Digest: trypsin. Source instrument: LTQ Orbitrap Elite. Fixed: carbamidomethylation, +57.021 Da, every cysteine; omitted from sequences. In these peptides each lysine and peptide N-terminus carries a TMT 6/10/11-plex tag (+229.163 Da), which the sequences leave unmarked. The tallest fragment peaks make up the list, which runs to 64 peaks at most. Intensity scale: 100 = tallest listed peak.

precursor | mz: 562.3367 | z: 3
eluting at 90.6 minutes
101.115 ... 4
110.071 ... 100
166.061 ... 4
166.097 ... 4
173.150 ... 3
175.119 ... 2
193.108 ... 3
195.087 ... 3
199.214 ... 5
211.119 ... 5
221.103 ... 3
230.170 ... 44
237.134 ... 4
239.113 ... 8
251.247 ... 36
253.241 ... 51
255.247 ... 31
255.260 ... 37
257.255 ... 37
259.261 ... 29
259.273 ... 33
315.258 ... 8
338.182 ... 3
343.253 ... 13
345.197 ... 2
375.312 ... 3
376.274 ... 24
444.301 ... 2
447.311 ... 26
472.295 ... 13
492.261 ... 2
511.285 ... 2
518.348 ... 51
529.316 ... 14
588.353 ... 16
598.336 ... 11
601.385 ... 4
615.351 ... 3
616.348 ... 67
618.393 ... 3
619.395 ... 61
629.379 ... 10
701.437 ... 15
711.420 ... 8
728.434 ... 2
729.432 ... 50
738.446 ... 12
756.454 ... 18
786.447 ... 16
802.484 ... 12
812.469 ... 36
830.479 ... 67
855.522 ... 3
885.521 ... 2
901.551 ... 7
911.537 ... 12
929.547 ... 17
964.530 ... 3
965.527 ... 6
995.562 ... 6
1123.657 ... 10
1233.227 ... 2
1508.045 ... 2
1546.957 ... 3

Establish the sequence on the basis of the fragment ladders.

The precursor's neutral mass is 1683.988 Da, given m/z 562.3367 and charge 3+.

y series, read from the C-terminus, beginning at water plus a proton (19.018):
y1 376.274: +357.256 = K(+229.16)
y2 447.311: +71.037 = A
y3 518.348: +71.037 = A
y4 619.395: +101.047 = T
y5 756.454: +137.059 = H
y6 855.522: +99.068 = V
Delta mass, final y ion to intact peptide (MH+): 829.47 = a gap, not read here

b ions, from the N-terminus, starting at a proton (1.007):
b1 343.253: +342.246 = L/I with the terminal +229.16
b2 472.295: +129.042 = E
b3 529.316: +57.021 = G
b4 616.348: +87.032 = S
b5 729.432: +113.084 = L/I
b6 830.479: +101.047 = T
b7 929.547: +99.068 = V

The match is the peptide IEGSLTVHTAAK. Its calculated mass is 1683.993 Da. Note that the steps do not separate L from I.

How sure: 0.99
Assigned peaks: 110.071 (imm H) | 211.119 (int(HT-CO)) | 221.103 (int(HT-H2O)) | 230.170 (cleaved tag) | 237.134 (int(VH)) | 239.113 (int(HT)) | 315.258 (a1) | 338.182 (int(TVH)) | 343.253 (b1) | 376.274 (y1) | 444.301 (a2) | 447.311 (y2) | 472.295 (b2) | 518.348 (y3) | 529.316 (b3) | 588.353 (a4) | 598.336 (b4-H2O) | 601.385 (y4-H2O) | 616.348 (b4) | 619.395 (y4) | 701.437 (a5) | 711.420 (b5-H2O) | 729.432 (b5) | 738.446 (y5-H2O) | 756.454 (y5) | 802.484 (a6) | 812.469 (b6-H2O) | 830.479 (b6) | 855.522 (y6) | 901.551 (a7) | 911.537 (b7-H2O) | 929.547 (b7)